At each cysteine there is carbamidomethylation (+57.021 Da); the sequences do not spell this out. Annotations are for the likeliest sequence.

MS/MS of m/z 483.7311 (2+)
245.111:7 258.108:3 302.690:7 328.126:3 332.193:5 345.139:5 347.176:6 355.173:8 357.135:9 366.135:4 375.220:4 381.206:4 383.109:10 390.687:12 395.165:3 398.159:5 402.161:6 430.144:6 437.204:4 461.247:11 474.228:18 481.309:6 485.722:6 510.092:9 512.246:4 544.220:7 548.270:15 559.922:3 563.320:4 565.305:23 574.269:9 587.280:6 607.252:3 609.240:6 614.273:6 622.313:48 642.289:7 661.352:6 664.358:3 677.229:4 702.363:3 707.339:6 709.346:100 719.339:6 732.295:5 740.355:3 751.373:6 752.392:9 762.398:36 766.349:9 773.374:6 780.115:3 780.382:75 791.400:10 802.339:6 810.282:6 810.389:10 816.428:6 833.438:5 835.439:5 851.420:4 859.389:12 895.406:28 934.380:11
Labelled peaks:
  258.108 b3
  345.139 b4
  355.173 y7(2+)
  381.206 y3
  390.687 y8(2+)
  402.161 b5
  548.270 y5-NH3
  565.305 y5
  622.313 y6
  709.346 y7
  780.382 y8
  802.339 b9-H2O
  895.406 y9
Interpretation: ADASGPSSFK 0.99
Elemental formula: C41H63N11O16; Theoretical neutral mass: 965.4454 Da; Mass error: +2.3 ppm; Intensity explained: 49%; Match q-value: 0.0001; From protein: t-SNARE coiled-coil homology domain-containing protein (PDIGIT_LOCUS5880, A0A9W4UEI6); Position in protein: 183-192; Precursor neutral mass: 965.448 Da

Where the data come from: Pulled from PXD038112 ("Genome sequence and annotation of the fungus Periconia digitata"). The origin of the sample is Periconia digitata. Proteomic data were generated to support genome annotation of the fungus Periconia digitata, grown in several liquid media. Mycelium proteins were extracted sequentially with different buffers and analysed by LC-MS/MS. The digest was prepared with trypsin. Data were collected on timsTOF Pro.